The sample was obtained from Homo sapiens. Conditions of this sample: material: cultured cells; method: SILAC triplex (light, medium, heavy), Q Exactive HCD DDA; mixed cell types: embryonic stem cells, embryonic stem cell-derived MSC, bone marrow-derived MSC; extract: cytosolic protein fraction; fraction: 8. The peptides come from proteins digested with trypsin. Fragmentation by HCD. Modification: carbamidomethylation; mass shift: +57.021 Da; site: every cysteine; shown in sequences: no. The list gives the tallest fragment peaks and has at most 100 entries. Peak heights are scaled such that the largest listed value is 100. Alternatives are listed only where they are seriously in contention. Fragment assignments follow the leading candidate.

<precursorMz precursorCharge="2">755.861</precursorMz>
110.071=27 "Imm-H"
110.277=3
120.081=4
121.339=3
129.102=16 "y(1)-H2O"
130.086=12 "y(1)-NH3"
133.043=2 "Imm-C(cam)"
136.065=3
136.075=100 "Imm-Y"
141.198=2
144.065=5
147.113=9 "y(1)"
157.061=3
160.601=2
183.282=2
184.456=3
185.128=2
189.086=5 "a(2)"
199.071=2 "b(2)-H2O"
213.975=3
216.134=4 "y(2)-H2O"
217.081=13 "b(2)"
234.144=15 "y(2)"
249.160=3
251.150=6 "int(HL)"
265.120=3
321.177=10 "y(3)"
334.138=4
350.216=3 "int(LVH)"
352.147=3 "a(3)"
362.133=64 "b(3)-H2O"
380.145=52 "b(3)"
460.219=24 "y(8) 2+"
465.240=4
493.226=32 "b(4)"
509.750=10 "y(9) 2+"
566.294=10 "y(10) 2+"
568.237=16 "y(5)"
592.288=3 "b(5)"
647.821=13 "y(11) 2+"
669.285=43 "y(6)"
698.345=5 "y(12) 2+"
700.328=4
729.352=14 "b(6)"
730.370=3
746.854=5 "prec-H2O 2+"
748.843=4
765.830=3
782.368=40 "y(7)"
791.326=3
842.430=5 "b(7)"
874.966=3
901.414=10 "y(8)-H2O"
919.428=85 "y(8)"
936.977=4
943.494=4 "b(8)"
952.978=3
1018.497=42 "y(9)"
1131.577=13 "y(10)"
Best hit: DTYLVHLTCSSSK
ID confidence: secure, 99%
Chemical formula: C64H103N17O23S; Calculated monoisotopic mass: 1509.7133 Da; Intensity explained: 91%; From protein: Rab proteins geranylgeranyltransferase component A 2 (CHML, P26374); Order not shown by the fragments: C9-S10